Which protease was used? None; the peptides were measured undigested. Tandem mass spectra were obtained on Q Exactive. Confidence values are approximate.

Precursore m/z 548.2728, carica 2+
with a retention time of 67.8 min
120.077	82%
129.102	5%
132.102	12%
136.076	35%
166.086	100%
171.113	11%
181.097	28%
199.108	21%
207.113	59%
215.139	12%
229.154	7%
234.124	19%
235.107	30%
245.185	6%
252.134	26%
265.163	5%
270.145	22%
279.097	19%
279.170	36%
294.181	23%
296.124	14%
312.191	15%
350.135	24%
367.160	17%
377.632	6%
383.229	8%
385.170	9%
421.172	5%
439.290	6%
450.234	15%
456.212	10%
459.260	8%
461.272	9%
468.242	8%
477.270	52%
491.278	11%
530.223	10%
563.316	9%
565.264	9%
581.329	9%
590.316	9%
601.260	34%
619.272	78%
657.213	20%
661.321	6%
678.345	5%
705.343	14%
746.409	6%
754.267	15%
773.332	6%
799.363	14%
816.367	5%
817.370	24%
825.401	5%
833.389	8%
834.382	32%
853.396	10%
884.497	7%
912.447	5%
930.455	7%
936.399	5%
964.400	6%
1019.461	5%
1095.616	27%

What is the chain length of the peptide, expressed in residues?
The peptide is 10 residues long.

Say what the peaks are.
{"136.076": "imm(Y)", "166.086": "y1+", "171.113": "internal-PT-CO", "181.097": "internal-PT-H2O", "199.108": "internal-PT", "207.113": "a2+", "215.139": "internal-TL", "235.107": "b2+", "252.134": "internal-PTA-H2O", "270.145": "internal-PTA", "279.097": "internal-YD", "279.170": "y2+", "294.181": "internal-PTL-H2O", "312.191": "internal-PTL", "350.135": "b3+", "383.229": "internal-APTL", "385.170": "internal-DPTA", "459.260": "y4-H2O+", "468.242": "internal-PTAPT", "477.270": "y4+", "530.223": "b5-H2O+", "581.329": "internal-PTAPTL", "601.260": "b6-H2O+", "619.272": "b6+", "746.409": "y7+", "799.363": "b8-H2O+", "817.370": "b8+", "912.447": "b9-H2O+", "930.455": "b9+"}

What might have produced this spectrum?
#1 AYDPTAPTLF, 99%